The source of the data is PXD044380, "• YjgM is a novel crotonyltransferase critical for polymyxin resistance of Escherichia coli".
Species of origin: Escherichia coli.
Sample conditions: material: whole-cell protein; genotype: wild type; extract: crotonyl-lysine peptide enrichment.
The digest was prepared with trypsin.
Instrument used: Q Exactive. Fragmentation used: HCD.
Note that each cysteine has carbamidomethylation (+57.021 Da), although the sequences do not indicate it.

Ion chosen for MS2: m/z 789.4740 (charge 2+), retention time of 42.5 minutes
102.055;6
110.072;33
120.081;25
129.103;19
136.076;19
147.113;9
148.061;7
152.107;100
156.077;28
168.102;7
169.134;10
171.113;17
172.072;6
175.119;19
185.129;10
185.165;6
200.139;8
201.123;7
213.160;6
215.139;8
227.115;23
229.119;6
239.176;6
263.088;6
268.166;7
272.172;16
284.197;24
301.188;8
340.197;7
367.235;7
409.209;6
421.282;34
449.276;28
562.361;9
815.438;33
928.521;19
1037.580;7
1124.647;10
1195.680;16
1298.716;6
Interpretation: VALVAK(cr)IGENINIR
Certainty: high, 99%
Competing matches: -
Modified residues: crotonylation on K6 | Molecular formula: C71H124N20O20 | Calculated monoisotopic mass: 1576.9301 Da | Precursor mass error: +2.1 ppm | Intensity explained: 24% | Backbone bonds with an ion: 7 of 13 | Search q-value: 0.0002 | Protein: Elongation factor Ts (tsf, P0A6P3) | Position in protein: 120-133 | Species: Escherichia coli | Precursor neutral mass: 1576.933 Da | Residues whose order the peaks leave open: V1-A2, G8-I13
Interpreted peaks: 815.438 [y7] | 284.197 [b3] | 175.119 [y1] | 928.521 [y8] | 171.113 [b2] | 1195.680 [y10] | 1124.647 [y9] | 367.235 [internal-VAK(cr)] | 102.055 [imm(E)]